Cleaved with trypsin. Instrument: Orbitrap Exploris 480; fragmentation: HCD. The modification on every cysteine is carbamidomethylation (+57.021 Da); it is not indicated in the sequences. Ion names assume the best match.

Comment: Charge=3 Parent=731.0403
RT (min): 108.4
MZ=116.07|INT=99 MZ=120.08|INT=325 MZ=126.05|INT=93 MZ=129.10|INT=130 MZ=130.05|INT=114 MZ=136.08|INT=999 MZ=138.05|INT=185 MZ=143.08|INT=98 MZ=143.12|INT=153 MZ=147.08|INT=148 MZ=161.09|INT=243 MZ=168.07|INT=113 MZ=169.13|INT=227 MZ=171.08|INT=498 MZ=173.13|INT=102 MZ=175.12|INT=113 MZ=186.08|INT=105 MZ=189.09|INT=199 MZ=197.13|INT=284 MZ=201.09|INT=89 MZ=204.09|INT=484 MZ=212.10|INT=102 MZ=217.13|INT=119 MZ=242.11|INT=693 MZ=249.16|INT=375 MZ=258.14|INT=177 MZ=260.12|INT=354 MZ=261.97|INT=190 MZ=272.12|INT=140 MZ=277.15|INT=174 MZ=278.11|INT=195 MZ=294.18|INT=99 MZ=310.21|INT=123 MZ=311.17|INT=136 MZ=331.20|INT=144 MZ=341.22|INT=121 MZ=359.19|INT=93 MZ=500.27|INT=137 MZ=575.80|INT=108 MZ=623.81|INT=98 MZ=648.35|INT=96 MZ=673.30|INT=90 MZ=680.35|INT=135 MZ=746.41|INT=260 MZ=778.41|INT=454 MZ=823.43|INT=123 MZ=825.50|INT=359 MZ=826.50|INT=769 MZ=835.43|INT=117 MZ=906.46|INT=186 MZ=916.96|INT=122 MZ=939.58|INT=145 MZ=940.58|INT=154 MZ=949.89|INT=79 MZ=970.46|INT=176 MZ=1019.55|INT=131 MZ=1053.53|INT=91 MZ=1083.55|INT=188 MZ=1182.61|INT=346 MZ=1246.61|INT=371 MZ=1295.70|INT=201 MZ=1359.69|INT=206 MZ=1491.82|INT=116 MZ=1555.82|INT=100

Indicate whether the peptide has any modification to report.
Yes; oxidation on M12.

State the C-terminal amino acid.
It is arginine (R).

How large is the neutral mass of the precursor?
2190.099 Da, calculated as (m/z − 1.00728) × 3.

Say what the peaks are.
175.12 y1+ +R, 823.43 y6+, 970.46 y7+ +M[+15.9949], 1083.55 y8+ +I, 1246.61 y9+ +Y, 623.81 y9++, 1359.69 y10+ +I, 680.35 y10++, 1555.82 y12+ +PV, 778.41 y12++, 835.43 y13++ +N, 916.96 y14++ +Y, 189.09 b2+ +TS, 260.12 b3+ +A, 359.19 b4+ +V, 906.46 y7-CH4SO+, 1019.55 y8-CH4SO+, 1182.61 y9-CH4SO+, 1295.70 y10-CH4SO+, 648.35 y10-CH4SO++, 1491.82 y12-CH4SO+, 746.41 y12-CH4SO++, 171.08 b2-H2O+, 242.11 b3-H2O+, 161.09 a2+, 331.20 a4+, 169.13 int PV-CO, 197.13 int PV, 212.10 int NP, 249.16 int IY-CO, 258.14 int SAV, 277.15 int IY, 278.11 int YN, 310.21 int PVI, 311.17 int NPV, 120.08 imm F, 136.08 imm Y

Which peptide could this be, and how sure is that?
TSAVYNPVIYIM[+15.9949]MNKQFR
Confidence: high, 95%